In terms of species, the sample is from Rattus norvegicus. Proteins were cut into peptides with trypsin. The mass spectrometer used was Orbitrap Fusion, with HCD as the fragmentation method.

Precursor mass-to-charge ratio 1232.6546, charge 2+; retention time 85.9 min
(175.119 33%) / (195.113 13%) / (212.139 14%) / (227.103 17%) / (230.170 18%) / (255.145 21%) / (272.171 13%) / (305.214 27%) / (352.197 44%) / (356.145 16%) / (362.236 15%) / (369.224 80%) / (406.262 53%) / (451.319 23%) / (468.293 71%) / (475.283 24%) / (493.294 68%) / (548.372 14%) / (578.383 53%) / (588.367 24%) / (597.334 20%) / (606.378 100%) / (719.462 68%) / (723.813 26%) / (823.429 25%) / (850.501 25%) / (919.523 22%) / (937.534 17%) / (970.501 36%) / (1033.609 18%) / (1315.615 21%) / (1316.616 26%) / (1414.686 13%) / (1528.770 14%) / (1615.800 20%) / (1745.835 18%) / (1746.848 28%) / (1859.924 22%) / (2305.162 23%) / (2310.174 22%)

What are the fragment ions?
y1 +R 175.12
y2 +P 272.17
y3 +P 369.22
y4 +V 468.29
y5 +E 597.33
y7 +PE 823.43
y8 +F 970.50
y11 +SEE 1315.62
y12 +V 1414.69
y15 +MSL 1745.84
b1 +(+304.21)-T 406.26
b2 +S 493.29
b3 +L 606.38
b4 +I 719.46
b5 +M 850.50
b6 +S 937.53
y2-NH3 255.15
y3-NH3 352.20
b2-H2O 475.28
b3-H2O 588.37
b6-H2O 919.52
a3 578.38
internal-PP 195.11
internal-PE 227.10
internal-PEE 356.15
tag ion 305.21
y11+i 1316.62
y15+i 1746.85

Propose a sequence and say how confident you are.
* (+304.21)-TSLIMSLVSEEFPEEVPPR	near certain